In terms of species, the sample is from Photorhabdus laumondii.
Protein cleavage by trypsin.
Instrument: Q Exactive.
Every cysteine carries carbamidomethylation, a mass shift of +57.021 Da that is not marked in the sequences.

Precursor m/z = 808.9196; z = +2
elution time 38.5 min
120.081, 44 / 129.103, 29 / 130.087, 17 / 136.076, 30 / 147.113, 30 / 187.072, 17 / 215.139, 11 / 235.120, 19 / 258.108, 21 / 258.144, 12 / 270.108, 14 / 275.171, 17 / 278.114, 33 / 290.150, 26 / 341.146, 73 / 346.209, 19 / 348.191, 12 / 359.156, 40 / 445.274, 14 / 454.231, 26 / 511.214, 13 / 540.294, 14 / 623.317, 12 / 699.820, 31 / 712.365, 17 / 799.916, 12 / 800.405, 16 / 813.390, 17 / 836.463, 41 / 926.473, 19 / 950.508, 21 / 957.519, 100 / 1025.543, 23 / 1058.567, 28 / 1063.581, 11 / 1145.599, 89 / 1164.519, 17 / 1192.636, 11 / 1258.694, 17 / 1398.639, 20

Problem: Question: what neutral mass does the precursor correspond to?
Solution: (m/z − 1.00728) × 2 = 1615.825 Da.

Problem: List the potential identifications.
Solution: ADATISTPNGMLVAGAK - 0.99

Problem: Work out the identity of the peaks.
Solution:
y_1-H2O: 129.10
y_1-NH3: 130.09
y_1: 147.11
b_2: 187.07
int(TI): 215.14
b_3: 258.11
y_3-NH3: 258.14
y_3: 275.17
b_4-H2O: 341.15
y_4: 346.21
b_4: 359.16
y_5: 445.27
b_5-H2O: 454.23
parent-H2O++: 799.92
parent-NH3++: 800.41
y_10: 957.52
y_11: 1058.57
y_12: 1145.60
y_13: 1258.69
Looks chimeric with: YNFELNPDHQLVK, 2+, precursor 808.91. Ions: b_2 278.11, y_7 836.46, y_8 950.51, y_9 1063.58, y_10 1192.64